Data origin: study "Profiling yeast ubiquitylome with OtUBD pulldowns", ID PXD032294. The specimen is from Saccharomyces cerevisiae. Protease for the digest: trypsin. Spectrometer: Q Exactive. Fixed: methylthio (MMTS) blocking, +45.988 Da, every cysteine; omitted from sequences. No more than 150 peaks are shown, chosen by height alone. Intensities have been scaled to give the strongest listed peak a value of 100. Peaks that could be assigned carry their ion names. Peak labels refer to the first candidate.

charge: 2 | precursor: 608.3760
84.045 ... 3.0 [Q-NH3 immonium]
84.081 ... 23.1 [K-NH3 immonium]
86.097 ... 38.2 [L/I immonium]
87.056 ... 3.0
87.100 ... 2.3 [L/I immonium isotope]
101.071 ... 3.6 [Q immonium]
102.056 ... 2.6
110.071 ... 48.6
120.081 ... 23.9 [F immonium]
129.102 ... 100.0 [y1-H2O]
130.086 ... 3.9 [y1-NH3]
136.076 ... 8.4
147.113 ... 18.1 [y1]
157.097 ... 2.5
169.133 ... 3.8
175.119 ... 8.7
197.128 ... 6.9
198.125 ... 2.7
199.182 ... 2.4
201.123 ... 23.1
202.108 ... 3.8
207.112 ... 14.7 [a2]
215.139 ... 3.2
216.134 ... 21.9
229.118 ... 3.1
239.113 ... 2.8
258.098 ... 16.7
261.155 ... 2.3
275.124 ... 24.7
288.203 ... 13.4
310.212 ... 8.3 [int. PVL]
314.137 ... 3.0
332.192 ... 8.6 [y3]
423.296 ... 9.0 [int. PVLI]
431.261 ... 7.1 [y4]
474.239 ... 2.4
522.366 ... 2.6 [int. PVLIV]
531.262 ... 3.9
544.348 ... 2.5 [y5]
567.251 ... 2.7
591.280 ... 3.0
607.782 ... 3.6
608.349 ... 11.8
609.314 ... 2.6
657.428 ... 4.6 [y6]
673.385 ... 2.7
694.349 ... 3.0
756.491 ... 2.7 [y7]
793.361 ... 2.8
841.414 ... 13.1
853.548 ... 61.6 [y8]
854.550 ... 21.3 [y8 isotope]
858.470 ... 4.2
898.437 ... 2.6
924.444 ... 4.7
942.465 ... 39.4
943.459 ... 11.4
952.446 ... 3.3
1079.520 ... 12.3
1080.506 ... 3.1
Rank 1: FSKPVLIVGQK
How sure: 99%
Not ruled out: none close
Modified residues: none; Formula: C58H98N14O14; Calculated monoisotopic mass: 1214.7387 Da; Intensity explained: 51%; Residues the ladder does not order: F1-K3, G9-Q10